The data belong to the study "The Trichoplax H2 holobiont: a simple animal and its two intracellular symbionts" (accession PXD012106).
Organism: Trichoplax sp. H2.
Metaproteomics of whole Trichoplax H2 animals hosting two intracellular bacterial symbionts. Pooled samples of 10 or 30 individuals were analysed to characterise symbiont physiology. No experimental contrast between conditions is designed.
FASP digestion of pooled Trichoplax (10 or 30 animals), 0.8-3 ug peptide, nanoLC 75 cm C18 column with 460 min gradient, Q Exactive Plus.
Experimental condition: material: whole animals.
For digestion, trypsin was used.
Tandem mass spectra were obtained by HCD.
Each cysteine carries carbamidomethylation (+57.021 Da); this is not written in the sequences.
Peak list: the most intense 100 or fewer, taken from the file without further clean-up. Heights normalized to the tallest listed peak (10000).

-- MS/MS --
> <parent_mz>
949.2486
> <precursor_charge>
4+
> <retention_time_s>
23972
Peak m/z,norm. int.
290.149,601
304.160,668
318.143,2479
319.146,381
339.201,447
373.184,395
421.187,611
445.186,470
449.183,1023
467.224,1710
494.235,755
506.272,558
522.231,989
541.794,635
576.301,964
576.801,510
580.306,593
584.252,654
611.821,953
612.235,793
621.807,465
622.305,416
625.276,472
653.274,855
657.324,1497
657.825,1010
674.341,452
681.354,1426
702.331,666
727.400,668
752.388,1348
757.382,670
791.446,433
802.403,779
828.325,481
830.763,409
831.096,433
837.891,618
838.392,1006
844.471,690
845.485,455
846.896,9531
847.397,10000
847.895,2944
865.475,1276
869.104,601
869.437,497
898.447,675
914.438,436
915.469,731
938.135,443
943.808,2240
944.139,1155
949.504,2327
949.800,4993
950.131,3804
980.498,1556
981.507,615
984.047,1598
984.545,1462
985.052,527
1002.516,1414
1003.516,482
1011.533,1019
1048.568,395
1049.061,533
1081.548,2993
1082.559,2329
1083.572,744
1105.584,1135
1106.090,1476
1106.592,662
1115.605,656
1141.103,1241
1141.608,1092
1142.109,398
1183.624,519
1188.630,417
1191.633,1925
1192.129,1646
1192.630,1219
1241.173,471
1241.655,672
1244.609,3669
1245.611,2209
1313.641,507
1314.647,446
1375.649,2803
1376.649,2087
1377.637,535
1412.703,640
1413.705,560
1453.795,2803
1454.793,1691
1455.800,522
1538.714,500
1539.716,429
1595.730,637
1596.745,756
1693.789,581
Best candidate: ACNVTRPVIACAVTANEGSQLKPQILSIQQEIER, 0.99
Modifications: only the fixed ones
Elemental formula: C160H273N49O53S2
Calculated mass: 3792.9615 Da
Precursor mass error: +1.0 ppm
Intensity explained: 31%
Backbone bonds with an ion: 20 of 33
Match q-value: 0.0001
Observed mass: 3792.965 Da
Fragment annotation: 304.160 = y2, 339.201 = internal PQI, 445.186 = b4, 506.272 = b9(2+), 541.794 = b10(2+), 621.807 = b11(2+), 622.305 = b11(2+) 13C, 657.324 = b12(2+), 657.825 = b12(2+) 13C, 674.341 = y5, 702.331 = b6, 727.400 = y12(2+), 757.382 = b14(2+), 791.446 = y13(2+), 802.403 = y6, 898.447 = b8, 914.438 = b17(2+), 984.047 = y17(2+), 984.545 = y17(2+) 13C, 985.052 = y17(2+) 13C2, 1002.516 = y8, 1003.516 = y8 13C, 1011.533 = b9, 1048.568 = y18(2+), 1049.061 = y18(2+) 13C, 1105.584 = y19(2+), 1106.090 = y19(2+) 13C, 1106.592 = y19(2+) 13C2, 1115.605 = y9, 1141.103 = y20(2+), 1141.608 = y20(2+) 13C, 1142.109 = y20(2+) 13C2, 1191.633 = y21(2+), 1192.129 = y21(2+) 13C, 1192.630 = y21(2+) 13C2, 1241.173 = y22(2+), 1241.655 = y33(3+), 1313.641 = b12, 1314.647 = b12 13C, 1412.703 = b13, 1413.705 = b13 13C, 1453.795 = y12, 1454.793 = y12 13C, 1455.800 = y12 13C2
Looks chimeric with: GFPGYMYTDLATIYER (2+), giving 467.224 = y3, 522.231 = b5, 580.306 = y4, 653.274 = b6, 681.354 = y5, 752.388 = y6, 865.475 = y7, 980.498 = y8, 1081.548 = y9, 1244.609 = y10, 1375.649 = y11, 1538.714 = y12, 1595.730 = y13